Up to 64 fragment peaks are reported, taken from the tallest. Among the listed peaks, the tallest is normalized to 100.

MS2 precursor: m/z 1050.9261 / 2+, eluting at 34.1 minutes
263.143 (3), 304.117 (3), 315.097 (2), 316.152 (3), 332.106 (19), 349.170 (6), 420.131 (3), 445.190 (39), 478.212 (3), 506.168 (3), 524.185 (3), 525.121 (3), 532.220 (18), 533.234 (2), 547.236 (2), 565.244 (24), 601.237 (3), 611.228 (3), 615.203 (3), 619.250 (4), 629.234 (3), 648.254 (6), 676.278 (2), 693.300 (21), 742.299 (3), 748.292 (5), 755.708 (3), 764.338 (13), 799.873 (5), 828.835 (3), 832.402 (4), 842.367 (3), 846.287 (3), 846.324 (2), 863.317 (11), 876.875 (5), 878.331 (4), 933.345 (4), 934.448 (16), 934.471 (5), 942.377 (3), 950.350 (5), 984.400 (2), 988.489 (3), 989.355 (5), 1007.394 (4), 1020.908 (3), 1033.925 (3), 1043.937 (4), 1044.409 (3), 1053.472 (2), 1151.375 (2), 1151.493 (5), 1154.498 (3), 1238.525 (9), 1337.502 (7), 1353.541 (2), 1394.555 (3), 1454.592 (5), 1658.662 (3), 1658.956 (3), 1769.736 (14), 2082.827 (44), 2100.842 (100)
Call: DSELSDTDSGC[Carbamidomethyl]GLAQSESDK (0.99)
Precursor error: -2.9 ppm
Backbone bonds with an ion: 13 of 19
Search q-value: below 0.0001
Peak labels: 304.117 is a3, 332.106 is b3, 349.170 is y3, 445.190 is b4, 478.212 is y4, 532.220 is b5, 547.236 is y5-H2O, 565.244 is y5, 629.234 is b6-H2O, 676.278 is y6-NH3, 693.300 is y6, 748.292 is b7, 764.338 is y7, 828.835 is y16++, 863.317 is b8, 934.448 is y9, 950.350 is b9, 984.400 is y19-H2O++, 989.355 is b10-H2O, 1151.493 is y11, 1238.525 is y12, 1337.502 is b13, 1353.541 is y13, 1454.592 is y14, 1769.736 is y17, 2100.842 is precursor

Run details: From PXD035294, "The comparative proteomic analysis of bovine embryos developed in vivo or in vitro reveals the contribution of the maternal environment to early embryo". Species sampled: Bos taurus. The proteins underwent trypsin digestion. Instrument: timsTOF.